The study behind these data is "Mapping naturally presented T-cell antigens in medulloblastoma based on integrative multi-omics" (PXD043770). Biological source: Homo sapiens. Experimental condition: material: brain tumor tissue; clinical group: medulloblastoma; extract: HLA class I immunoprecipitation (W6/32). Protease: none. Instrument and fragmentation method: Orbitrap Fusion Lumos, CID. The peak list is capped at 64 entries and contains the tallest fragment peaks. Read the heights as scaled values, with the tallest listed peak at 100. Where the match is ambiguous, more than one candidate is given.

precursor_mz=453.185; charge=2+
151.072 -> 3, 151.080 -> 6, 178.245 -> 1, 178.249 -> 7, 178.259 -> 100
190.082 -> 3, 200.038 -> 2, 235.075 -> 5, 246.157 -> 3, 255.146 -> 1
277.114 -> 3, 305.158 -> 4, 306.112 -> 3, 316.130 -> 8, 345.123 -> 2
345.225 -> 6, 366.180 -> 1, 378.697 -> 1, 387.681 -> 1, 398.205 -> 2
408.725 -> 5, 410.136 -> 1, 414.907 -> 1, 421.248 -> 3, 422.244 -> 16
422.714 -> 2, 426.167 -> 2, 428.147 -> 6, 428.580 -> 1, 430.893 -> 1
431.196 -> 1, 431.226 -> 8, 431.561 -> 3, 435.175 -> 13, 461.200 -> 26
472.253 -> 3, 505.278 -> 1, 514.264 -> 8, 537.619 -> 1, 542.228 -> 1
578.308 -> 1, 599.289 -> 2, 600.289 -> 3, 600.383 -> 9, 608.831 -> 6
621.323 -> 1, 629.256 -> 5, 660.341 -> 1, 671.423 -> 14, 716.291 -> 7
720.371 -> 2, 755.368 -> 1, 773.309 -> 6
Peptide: WEEPSSGN [0.99]
Molecular formula: C38H52N10O16 | Protein match: Protein RCC2 (RCC2, Q9P258) | Organism: Homo sapiens
Ions assigned:
151.072 -> 3 n/a, 151.080 -> 6 n/a, 178.245 -> 1 n/a, 178.249 -> 7 n/a, 178.259 -> 100 n/a
190.082 -> 3 y2, 200.038 -> 2 n/a, 235.075 -> 5 n/a, 246.157 -> 3 n/a, 255.146 -> 1 n/a
277.114 -> 3 y3, 305.158 -> 4 n/a, 306.112 -> 3 n/a, 316.130 -> 8 b2, 345.123 -> 2 n/a
345.225 -> 6 n/a, 366.180 -> 1 n/a, 378.697 -> 1 n/a, 387.681 -> 1 n/a, 398.205 -> 2 n/a
408.725 -> 5 n/a, 410.136 -> 1 n/a, 414.907 -> 1 n/a, 421.248 -> 3 n/a, 422.244 -> 16 n/a
422.714 -> 2 n/a, 426.167 -> 2 n/a, 428.147 -> 6 n/a, 428.580 -> 1 n/a, 430.893 -> 1 n/a
431.196 -> 1 n/a, 431.226 -> 8 n/a, 431.561 -> 3 n/a, 435.175 -> 13 n/a, 461.200 -> 26 y5
472.253 -> 3 n/a, 505.278 -> 1 n/a, 514.264 -> 8 n/a, 537.619 -> 1 n/a, 542.228 -> 1 b4
578.308 -> 1 n/a, 599.289 -> 2 n/a, 600.289 -> 3 n/a, 600.383 -> 9 n/a, 608.831 -> 6 n/a
621.323 -> 1 n/a, 629.256 -> 5 b5, 660.341 -> 1 n/a, 671.423 -> 14 n/a, 716.291 -> 7 b6
720.371 -> 2 n/a, 755.368 -> 1 n/a, 773.309 -> 6 b7
Likely co-fragmented peptide: SM(ox)AGVVVRA (2+), giving b2 235.075, y2 246.157, b3 306.112, y3 345.225, y6 600.383, b7 660.341, y7 671.423